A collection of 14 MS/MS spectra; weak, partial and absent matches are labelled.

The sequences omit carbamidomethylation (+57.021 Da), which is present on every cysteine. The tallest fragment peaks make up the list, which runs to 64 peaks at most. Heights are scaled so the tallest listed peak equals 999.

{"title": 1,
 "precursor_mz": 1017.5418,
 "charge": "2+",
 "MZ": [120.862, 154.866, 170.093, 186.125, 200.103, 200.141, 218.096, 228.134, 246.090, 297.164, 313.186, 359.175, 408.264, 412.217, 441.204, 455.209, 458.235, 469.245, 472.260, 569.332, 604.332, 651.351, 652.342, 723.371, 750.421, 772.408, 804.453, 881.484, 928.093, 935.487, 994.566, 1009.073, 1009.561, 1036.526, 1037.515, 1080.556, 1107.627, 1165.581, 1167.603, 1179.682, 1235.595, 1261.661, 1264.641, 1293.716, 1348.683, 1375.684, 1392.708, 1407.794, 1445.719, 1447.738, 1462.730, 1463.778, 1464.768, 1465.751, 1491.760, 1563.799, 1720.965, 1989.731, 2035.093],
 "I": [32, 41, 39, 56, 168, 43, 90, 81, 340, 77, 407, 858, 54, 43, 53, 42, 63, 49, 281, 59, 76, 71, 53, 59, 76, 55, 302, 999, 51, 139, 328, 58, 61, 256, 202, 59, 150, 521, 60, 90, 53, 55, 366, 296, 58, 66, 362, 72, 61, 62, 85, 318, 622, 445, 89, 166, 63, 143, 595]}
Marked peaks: b3 at 359.175, b2 at 246.090, y14 at 1463.778, b4 at 472.260, a2 at 218.096, y7 at 750.421, y6 at 651.351, y14-H2O++ at 723.371, y13-H2O at 1348.683, y2-H2O at 186.125
Possible sequences:
- NMIIVPEMVGSIVGIYNGK (90%)

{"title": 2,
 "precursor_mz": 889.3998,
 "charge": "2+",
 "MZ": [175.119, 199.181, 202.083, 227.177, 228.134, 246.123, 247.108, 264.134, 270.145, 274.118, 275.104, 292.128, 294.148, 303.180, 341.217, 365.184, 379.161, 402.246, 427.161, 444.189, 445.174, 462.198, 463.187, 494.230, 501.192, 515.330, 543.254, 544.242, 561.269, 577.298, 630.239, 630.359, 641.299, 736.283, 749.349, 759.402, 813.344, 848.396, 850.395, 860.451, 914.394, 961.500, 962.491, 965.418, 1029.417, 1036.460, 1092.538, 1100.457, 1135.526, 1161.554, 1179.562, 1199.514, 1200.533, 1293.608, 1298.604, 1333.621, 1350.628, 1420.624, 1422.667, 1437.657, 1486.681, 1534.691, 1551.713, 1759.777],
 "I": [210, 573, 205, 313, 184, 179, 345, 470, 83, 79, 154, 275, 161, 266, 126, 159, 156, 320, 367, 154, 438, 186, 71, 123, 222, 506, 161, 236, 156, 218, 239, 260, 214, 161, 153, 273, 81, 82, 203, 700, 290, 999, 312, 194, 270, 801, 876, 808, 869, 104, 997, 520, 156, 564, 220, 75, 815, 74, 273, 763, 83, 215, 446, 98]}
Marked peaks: y11-CH4SO at 1135.526, y10 at 1100.457, y10-CH4SO at 1036.460, y11 at 1199.514, a2 at 264.134, y8 at 914.394, b2 at 292.128, y14-CH4SO at 1422.667, y9 at 1029.417, y12 at 1298.604, y5-CH4SO at 577.298, y5 at 641.299, y8-CH4SO at 850.395, y9-CH4SO at 965.418, b4-H2O at 462.198, y2 at 294.148, y3 at 365.184, b5-H2O at 561.269, b3 at 379.161, b2-NH3 at 275.104, y7-CH4SO at 749.349, y4 at 494.230, y14 at 1486.681, y7 at 813.344, b2-H2O at 274.118, b4-NH3 at 463.187
Possible sequences:
- QYSTVVADTGDFEAM(ox)K (99%)

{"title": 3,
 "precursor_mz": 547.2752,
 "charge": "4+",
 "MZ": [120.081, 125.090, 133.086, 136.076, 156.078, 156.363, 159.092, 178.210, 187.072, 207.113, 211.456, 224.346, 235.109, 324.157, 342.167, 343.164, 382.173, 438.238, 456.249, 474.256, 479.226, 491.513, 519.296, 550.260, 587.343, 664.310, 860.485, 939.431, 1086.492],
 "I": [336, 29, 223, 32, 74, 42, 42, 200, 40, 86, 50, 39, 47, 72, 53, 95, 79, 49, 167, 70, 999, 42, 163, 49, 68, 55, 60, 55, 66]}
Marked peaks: y4 at 479.226, imm. F at 120.081, b5-H2O at 456.249, b4-H2O at 343.164, y3 at 382.173, y1 at 156.078, internal-PPE at 324.157, b5 at 474.256, b6 at 587.343, y9 at 1086.492, y6 at 664.310, y8 at 939.431, y5 at 550.260, internal-AD at 187.072
Possible sequences:
- TASTIIADDVIFFQNAPPEH (90%)

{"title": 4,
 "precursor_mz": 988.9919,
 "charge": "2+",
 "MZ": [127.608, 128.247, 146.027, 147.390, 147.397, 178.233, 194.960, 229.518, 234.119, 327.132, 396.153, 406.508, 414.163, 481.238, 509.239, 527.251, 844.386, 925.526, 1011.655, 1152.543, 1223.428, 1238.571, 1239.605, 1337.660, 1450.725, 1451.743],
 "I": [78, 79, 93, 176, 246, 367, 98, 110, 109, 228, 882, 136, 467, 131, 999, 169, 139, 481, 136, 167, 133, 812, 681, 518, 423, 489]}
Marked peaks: b5-H2O at 509.239, b4-H2O at 396.153, y13 at 1238.571, y14 at 1337.660, b4 at 414.163, y15 at 1450.725, b3 at 327.132, b5 at 527.251
Possible sequences:
- (pyro)-QSQSIIVSGESGAGKTESTK (90%)

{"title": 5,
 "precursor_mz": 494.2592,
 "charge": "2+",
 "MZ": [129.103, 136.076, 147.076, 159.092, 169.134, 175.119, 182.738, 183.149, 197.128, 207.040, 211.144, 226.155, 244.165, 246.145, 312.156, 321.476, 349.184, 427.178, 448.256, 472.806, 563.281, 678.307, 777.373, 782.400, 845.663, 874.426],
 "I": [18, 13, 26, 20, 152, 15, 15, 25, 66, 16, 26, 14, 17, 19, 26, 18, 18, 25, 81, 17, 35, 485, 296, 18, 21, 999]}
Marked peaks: y8 at 874.426, y6 at 678.307, y7 at 777.373, internal-PV-CO at 169.134, y4 at 448.256, internal-PV at 197.128, y5 at 563.281, b2 at 211.144, internal-PVD at 312.156, a2 at 183.149, y3 at 349.184, y1 at 175.119
Possible sequences:
- IPVDDVSSR (99%)

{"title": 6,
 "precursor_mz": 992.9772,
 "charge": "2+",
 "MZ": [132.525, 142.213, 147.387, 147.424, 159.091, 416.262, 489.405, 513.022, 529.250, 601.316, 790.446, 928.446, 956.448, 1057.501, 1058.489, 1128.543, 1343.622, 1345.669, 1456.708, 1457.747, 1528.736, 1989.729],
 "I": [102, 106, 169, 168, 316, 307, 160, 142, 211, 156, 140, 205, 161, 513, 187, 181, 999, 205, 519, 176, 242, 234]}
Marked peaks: y13 at 1343.622, y14 at 1456.708, y10 at 1057.501, imm. W at 159.091, y3 at 416.262, b5 at 529.250, b9 at 928.446, y11 at 1128.543, y9 at 956.448
Possible sequences:
- EAAWAITNATSGGSHDQIR (90%)

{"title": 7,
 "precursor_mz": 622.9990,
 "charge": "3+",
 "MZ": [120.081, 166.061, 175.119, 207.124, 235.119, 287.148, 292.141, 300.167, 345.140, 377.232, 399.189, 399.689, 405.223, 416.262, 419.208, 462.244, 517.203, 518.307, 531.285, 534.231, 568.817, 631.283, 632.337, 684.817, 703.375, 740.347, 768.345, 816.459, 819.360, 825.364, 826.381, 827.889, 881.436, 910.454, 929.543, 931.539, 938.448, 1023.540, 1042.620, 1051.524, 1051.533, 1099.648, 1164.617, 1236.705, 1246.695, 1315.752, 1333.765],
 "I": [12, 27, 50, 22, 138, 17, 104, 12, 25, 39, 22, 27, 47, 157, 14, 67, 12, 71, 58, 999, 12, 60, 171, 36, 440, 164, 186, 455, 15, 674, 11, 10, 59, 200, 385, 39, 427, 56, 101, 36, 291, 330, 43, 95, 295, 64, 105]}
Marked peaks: b4 at 534.231, b7 at 825.364, y8 at 816.459, y7 at 703.375, b8 at 938.448, y9 at 929.543, y11 at 1099.648, b9 at 1051.533, a8 at 910.454, b6 at 768.345, y6 at 632.337, a6 at 740.347, y4 at 416.262, internal-PH at 235.119, y13 at 1333.765, internal-PHG at 292.141, y10 at 1042.620, y12 at 1236.705, internal-PHGIL at 518.307, y13-H2O at 1315.752, b5 at 631.283, y5 at 531.285, a9 at 1023.540, y1 at 175.119, internal-PHGI at 405.223, b10 at 1164.617, internal-PH-CO at 207.124, b2-NH3 at 287.148, b3 at 419.208, imm. F at 120.081, y3-NH3 at 300.167, b4-NH3 at 517.203
Possible sequences:
- FRDDPHGILIATDVAAR (99%)

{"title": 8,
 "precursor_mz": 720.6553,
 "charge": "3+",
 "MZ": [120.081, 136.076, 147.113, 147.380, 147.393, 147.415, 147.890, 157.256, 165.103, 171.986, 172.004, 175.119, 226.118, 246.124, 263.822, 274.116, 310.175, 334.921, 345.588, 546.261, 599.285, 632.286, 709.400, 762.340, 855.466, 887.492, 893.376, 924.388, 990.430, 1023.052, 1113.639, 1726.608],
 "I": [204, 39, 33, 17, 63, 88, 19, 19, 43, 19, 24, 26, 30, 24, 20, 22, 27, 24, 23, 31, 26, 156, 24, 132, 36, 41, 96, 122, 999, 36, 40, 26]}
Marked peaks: y9 at 990.430, imm. F at 120.081, b6 at 632.286, y7 at 762.340, b8 at 924.388, y8 at 893.376, imm. Y at 136.076, y5 at 546.261, internal-PAG at 226.118, y1 at 175.119
Possible sequences:
- FCPAGVYEFVPMESGEGQR (90%)

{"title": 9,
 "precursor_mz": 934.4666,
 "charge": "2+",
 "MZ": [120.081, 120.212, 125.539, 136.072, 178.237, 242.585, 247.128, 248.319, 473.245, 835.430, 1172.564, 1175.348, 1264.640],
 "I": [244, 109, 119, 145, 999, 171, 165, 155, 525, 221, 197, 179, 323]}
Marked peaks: b4 at 473.245, y11 at 1264.640, imm. F at 120.081
Possible sequences:
- (pyro)-QLTFMYLANDVIQNSK (60%)

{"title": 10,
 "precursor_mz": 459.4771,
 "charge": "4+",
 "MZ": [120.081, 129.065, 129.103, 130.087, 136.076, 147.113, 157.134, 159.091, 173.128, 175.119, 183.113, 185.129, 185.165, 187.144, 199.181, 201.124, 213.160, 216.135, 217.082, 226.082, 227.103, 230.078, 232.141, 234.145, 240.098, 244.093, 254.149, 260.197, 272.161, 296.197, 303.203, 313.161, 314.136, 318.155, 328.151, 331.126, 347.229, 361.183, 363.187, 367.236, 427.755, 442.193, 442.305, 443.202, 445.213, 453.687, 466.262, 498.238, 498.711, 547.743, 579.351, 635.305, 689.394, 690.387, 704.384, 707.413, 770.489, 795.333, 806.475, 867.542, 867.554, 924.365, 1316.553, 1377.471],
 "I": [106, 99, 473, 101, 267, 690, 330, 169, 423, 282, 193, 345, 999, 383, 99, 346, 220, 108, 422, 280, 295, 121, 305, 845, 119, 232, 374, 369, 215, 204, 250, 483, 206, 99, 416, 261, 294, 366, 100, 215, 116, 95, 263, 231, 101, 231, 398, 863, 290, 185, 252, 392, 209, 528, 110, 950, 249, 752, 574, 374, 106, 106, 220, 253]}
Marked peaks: y4 at 498.238, y6 at 795.333, y5 at 635.305, b3-H2O at 254.149, y3 at 361.183, b2 at 185.129, a2 at 157.134, y2 at 232.141, y1 at 175.119, y7-H2O++ at 453.687, b3 at 272.161, b4-H2O at 367.236, y9++ at 547.743, y7 at 924.365, y5++ at 318.155
Possible sequences:
- LASIVEQVAECHHEGR (99%)

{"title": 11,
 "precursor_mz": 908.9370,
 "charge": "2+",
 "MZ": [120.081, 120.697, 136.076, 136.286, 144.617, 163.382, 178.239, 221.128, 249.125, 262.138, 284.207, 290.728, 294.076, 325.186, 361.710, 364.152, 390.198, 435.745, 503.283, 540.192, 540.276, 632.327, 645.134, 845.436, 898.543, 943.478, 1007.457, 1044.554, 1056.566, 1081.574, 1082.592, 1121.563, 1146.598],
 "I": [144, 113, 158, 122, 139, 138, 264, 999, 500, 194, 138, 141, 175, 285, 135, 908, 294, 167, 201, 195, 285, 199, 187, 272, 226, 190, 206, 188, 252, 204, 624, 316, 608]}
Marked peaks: a2 at 221.128, b3 at 364.152, b2 at 249.125, y4 at 390.198, y9 at 1007.457, y5 at 503.283, y6 at 632.327, y2 at 262.138, y9-CH4SO at 943.478, imm. Y at 136.076, imm. F at 120.081
Possible sequences:
- TFDYGILDM(ox)IELGADK (90%)

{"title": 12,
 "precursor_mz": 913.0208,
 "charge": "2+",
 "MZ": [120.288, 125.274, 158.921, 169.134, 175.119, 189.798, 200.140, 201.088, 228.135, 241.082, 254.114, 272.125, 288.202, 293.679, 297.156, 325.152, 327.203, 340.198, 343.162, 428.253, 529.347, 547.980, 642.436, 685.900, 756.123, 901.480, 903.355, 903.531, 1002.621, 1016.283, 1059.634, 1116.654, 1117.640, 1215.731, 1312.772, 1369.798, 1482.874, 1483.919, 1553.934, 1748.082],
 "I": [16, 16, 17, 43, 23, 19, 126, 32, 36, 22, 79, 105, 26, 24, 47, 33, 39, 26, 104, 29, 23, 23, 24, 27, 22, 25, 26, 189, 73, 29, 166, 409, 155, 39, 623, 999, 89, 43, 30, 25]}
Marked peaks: y14 at 1369.798, y13 at 1312.772, y11 at 1116.654, y8 at 903.531, y10 at 1059.634, internal-NL-CO at 200.140, b3 at 272.125, b4 at 343.162, y15 at 1482.874, b3-H2O at 254.114, y9 at 1002.621, y12 at 1215.731, internal-AAAL at 327.203, internal-NL at 228.135, b4-H2O at 325.152, b2 at 201.088, y16 at 1553.934, y2 at 288.202, y6 at 642.436, y1 at 175.119, y5 at 529.347
Possible sequences:
- EAAALGPVGGVFNLAAVLR (99%)

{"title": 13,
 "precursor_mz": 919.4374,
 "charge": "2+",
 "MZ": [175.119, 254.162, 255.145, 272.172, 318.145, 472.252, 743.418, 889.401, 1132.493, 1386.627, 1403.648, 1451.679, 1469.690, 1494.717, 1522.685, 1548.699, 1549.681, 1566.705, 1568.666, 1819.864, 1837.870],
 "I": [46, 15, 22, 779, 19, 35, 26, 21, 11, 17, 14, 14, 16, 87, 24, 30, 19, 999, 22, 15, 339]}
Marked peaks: b16 at 1566.705, y2 at 272.172, prec at 1837.870, y1 at 175.119, internal-DTVR at 472.252, b16-H2O at 1548.699, y6 at 743.418, y2-NH3 at 255.145, b16-NH3 at 1549.681, b3-H2O at 318.145, y14-NH3 at 1386.627, y2-H2O at 254.162, b15 at 1451.679, y14 at 1403.648
Possible sequences:
- FSTVGGESGSADTVRDPR (90%)

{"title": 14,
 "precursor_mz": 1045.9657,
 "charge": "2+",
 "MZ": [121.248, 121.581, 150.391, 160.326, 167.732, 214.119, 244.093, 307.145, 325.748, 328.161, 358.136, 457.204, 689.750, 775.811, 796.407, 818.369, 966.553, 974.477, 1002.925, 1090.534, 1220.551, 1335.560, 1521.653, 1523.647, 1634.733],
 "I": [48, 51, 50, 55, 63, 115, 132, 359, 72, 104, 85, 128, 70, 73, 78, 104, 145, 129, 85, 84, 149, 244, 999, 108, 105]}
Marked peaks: y12 at 1521.653, y2 at 307.145, y11 at 1335.560, y10 at 1220.551, internal-NE at 244.093, y8 at 974.477, b4 at 457.204, b2 at 214.119, y13 at 1634.733, b3 at 328.161, y7 at 818.369, internal-NNE at 358.136
Possible sequences:
- VNNELWDMDRPLEGDCK (99%)

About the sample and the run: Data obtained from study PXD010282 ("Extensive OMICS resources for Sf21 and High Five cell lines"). The study covers Spodoptera frugiperda and Trichoplusia ni. The protein sample was treated with trypsin for digestion. The software merged each recognised isotope cluster into one peak at charge 1.